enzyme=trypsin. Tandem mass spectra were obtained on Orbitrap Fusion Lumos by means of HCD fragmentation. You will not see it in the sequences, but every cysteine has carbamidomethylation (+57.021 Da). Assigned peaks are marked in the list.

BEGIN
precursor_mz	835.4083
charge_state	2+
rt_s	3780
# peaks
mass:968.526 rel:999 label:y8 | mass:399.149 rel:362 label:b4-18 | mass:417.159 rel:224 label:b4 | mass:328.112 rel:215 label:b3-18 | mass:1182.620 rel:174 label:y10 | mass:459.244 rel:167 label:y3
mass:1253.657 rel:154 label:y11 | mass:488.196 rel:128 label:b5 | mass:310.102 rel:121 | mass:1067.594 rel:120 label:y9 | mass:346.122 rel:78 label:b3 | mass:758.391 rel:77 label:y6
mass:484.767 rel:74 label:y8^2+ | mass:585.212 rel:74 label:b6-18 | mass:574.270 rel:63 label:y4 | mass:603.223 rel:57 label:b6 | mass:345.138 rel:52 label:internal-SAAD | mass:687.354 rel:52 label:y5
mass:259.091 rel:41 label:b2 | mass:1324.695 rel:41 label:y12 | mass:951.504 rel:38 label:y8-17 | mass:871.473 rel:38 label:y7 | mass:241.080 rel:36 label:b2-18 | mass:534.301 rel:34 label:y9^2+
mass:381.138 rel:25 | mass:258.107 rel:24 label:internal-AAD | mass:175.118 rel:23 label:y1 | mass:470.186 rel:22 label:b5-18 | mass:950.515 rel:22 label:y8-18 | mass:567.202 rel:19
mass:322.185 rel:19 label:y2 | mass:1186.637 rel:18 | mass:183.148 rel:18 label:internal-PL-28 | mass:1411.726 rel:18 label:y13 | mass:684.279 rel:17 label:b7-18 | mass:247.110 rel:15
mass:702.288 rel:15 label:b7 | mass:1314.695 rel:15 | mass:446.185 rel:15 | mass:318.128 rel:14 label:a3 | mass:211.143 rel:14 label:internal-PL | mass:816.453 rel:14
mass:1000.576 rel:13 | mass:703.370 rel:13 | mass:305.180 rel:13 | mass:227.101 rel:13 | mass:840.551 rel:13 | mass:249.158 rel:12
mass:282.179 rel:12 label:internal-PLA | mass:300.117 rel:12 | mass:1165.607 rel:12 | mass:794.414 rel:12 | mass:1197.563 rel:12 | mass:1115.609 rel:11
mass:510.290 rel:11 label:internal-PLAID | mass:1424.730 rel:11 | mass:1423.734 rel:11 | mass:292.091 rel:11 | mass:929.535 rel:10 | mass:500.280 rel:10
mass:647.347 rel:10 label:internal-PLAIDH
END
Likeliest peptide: [Formyl]-ETSAADVPLAIDHFR (75%) or ET[Formyl]SAADVPLAIDHFR (15%)